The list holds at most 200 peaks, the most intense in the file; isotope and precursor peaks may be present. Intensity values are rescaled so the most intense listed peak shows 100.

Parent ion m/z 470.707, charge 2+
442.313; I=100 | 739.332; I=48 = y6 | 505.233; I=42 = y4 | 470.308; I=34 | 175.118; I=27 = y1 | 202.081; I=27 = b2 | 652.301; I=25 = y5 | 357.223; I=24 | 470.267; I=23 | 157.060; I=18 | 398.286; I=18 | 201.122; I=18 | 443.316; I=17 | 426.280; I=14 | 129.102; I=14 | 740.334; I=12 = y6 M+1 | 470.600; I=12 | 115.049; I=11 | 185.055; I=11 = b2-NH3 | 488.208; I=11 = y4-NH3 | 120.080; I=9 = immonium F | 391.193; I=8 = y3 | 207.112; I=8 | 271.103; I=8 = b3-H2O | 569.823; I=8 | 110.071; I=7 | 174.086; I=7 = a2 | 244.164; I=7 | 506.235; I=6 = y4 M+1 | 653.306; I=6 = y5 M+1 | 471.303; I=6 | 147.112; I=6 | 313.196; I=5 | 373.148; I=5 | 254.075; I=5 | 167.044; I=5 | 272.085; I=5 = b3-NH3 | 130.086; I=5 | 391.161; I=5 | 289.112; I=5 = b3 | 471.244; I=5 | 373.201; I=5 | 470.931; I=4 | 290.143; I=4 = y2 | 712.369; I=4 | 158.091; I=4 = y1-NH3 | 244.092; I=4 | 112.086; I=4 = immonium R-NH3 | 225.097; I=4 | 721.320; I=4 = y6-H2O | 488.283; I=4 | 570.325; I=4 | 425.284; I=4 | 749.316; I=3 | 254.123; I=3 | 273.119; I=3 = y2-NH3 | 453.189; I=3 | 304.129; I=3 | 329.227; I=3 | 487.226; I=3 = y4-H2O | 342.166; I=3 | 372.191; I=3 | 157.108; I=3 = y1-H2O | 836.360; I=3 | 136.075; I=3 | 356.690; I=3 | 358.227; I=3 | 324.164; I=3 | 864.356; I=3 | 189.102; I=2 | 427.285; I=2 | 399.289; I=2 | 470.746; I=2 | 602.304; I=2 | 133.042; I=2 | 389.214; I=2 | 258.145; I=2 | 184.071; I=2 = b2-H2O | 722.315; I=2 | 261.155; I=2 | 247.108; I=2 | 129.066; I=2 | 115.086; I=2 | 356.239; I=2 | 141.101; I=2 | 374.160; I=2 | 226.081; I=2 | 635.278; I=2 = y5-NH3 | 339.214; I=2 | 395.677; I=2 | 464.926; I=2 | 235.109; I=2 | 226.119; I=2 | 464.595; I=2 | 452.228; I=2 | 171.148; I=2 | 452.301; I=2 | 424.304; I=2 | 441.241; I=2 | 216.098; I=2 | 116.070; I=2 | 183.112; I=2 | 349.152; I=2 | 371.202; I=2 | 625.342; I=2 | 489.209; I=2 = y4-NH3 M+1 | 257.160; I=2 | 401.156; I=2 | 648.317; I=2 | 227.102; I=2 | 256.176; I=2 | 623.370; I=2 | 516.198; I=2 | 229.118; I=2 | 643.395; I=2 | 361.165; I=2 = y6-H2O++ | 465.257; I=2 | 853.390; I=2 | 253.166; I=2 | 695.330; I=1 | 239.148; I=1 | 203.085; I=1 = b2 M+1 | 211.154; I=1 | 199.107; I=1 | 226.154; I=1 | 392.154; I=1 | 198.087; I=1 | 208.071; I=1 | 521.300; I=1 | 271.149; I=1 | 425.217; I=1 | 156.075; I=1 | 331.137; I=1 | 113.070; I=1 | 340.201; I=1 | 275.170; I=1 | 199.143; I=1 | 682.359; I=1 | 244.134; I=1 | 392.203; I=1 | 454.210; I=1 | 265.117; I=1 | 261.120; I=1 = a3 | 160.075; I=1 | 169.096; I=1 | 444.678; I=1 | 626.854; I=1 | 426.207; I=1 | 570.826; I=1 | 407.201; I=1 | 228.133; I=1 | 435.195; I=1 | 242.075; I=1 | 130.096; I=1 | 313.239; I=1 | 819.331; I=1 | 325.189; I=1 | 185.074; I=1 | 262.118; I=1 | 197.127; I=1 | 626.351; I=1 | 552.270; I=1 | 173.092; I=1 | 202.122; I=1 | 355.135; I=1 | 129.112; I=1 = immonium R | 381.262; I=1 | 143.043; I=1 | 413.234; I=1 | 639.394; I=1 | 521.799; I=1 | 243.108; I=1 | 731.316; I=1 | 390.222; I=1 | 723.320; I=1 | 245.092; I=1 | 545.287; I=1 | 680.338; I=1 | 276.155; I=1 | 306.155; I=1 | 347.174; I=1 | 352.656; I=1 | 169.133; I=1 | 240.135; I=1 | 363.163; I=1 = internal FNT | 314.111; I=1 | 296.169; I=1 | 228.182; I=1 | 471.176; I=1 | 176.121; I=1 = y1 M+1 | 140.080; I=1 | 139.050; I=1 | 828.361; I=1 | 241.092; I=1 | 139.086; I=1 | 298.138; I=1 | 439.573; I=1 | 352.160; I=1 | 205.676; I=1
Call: SNSFNTDR
Reliability: very strong
Runners-up: nothing close
Modified residues: none
Matched intensity: 33%
Precursor neutral mass: 939.399 Da

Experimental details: Origin (species): Homo sapiens. Recorded for this sample: strain: A549; material: cell lysate immunoprecipitate; extract: anti-FLAG immunoprecipitation. Proteolytic enzyme: trypsin. Acquisition: HCD on Orbitrap Exploris 480.